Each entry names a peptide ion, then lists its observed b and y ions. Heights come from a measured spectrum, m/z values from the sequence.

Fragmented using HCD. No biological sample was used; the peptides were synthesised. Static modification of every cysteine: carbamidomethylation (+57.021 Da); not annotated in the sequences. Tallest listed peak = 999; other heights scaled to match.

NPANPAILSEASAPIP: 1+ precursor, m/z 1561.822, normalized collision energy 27
283.140	306	b3
397.183	459	b4
565.273	428	b6
678.357	999	b7
791.441	897	b8
878.473	173	b9
1007.516	428	b10
1078.553	764	b11
1165.585	479	b12
1236.622	816	b13
1446.759	214	b15

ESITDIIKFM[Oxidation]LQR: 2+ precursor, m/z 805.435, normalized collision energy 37
175.119	666	y1
217.082	881	b2
303.178	176	y2
330.166	881	b3
416.262	235	y3
419.734	118	y6^2
431.214	157	b4
476.276	98	y7^2
532.818	78	y8^2
546.241	588	b5
563.297	196	y4
590.331	118	y9^2
640.855	196	y10^2
659.325	157	b6
697.397	20	y11^2
710.365	705	y5
740.913	39	y12^2
838.460	999	y6
951.544	823	y7
1047.572	20	b9
1064.629	274	y8
1179.655	294	y9
1280.703	313	y10

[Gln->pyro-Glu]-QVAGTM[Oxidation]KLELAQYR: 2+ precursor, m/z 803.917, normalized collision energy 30
175.119	220	y1
211.108	10	b2
282.145	180	b3
338.182	210	y2
339.166	140	b4
440.214	310	b5
446.748	10	y7^2
466.241	250	y3
479.239	10	b9^2
510.795	160	y8^2
537.278	440	y4
571.300	10	b11^2
584.313	170	y9^2
587.249	40	b6
634.837	110	y10^2
635.329	50	b12^2
650.362	529	y5
663.348	210	y11^2
698.866	290	y12^2
715.344	20	b7
779.405	949	y6
828.428	140	b8
892.489	999	y7
957.471	110	b9
1020.584	500	y8
1070.555	20	b10
1141.592	20	b11
1167.619	100	y9
1268.667	10	y10
1269.651	30	b12
1325.688	10	y11
1432.714	10	b13

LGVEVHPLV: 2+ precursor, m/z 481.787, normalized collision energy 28
118.086	230	y1
171.113	270	b2
270.181	130	b3
328.223	270	y3
396.734	60	y7^2
399.224	30	b4
423.248	30	b8^2
465.282	120	y4
564.350	160	y5
635.351	90	b6
693.393	430	y6
732.404	110	b7
792.461	300	y7
845.488	170	b8
849.483	999	y8

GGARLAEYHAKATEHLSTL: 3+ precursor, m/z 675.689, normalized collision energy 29
132.102	83	y1
233.150	250	y2
320.182	111	y3
433.266	55	y4
478.241	777	b9^2
513.759	500	b10^2
535.796	55	y10^2
570.325	111	y5
577.807	277	b11^2
604.325	222	y11^2
613.325	139	b12^2
655.352	583	b7
685.857	194	y12^2
728.371	222	b14^2
796.900	999	b15^2
800.415	55	y7
818.416	444	b8
853.442	610	b16^2
871.452	166	y8
896.958	139	b17^2
955.474	139	b9
999.547	222	y9
1026.512	55	b10
1070.584	194	y10

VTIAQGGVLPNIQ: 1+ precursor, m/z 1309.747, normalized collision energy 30
147.076	50	y1
201.123	40	b2
260.160	140	y2
314.207	50	b3
374.203	30	y3
385.245	60	b4
471.256	999	y4
513.303	80	b5
570.325	30	b6
584.340	380	y5
627.346	250	b7
726.414	250	b8
740.430	80	y7
839.499	90	b9

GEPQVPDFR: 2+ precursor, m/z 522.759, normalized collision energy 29
175.119	10	y1
187.071	60	b2
322.187	400	y2
412.183	10	b4
429.727	999	y7^2
511.251	40	b5
534.267	440	y4
633.336	250	y5
761.394	100	y6
858.447	210	y7

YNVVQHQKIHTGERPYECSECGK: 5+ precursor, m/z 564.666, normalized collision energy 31
147.113	173	y1
204.134	333	y2
278.114	746	b2
364.165	400	y3
377.182	146	b3
493.208	93	y4
564.297	67	b14^3
570.572	200	y14^3
580.240	146	y5
608.266	120	y15^3
650.965	67	y16^3
693.651	133	y17^3
707.790	80	y11^2
736.301	453	y12^2
739.337	906	y18^3
741.368	80	b6
782.023	320	y19^3
786.825	919	y13^2
815.046	999	y20^3
819.385	107	b20^3
855.354	533	y14^2
911.896	253	y15^2
975.943	213	y16^2
1039.973	120	y17^2
1108.502	93	y18^2
1129.429	93	y9

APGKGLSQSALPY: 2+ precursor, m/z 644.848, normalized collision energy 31
279.134	999	y2
354.214	10	b4
392.218	40	y3
413.725	10	b9^2
449.243	30	b10^2
505.785	10	b11^2
524.319	20	b6
611.351	10	b7
739.410	20	b8
826.442	30	b9
897.479	90	b10
1010.563	390	b11